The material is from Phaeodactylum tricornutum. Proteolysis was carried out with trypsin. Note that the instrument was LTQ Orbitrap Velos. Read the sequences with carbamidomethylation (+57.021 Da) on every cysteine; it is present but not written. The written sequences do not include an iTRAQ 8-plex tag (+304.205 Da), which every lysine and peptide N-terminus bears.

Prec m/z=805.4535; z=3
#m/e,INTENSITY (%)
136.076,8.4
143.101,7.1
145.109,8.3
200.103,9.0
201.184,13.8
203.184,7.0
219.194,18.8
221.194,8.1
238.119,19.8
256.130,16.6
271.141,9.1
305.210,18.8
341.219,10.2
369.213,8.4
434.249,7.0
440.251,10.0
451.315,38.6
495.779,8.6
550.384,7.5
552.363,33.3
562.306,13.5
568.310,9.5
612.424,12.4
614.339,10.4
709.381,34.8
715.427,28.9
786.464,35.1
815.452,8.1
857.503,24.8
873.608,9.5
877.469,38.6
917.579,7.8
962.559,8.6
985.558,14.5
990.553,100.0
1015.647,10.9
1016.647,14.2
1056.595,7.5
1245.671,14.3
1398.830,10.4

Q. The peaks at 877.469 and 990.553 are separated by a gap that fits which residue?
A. Spacing 113.084 -> leucine or isoleucine (L/I), residue mass 113.084.

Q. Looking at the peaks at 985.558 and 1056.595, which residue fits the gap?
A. A gap of 71.037 fits alanine (A), residue mass 71.037.

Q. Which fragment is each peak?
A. 136.076 imm. Y, 200.103 internal-AQ, 238.119 internal-PTG-18, 256.130 internal-PTG, 271.141 internal-AQA, 305.210 whole tag, 369.213 internal-LPTG, 434.249 b1, 440.251 internal-PTGLA, 451.315 y1, 552.363 y2, 562.306 b2, 568.310 internal-PTGLAQ, 709.381 b3, 715.427 y3, 786.464 y4, 857.503 y5, 877.469 b5, 962.559 a6, 985.558 y6, 990.553 b6, 1056.595 y7, 1245.671 b9

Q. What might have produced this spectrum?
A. EQFPALPTGLAQAAYTK - confident, 99%

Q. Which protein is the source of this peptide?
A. Pds-like3, phytoene desaturase-like protein (PHATRDRAFT_15806, B7GA36), residues 112 to 128.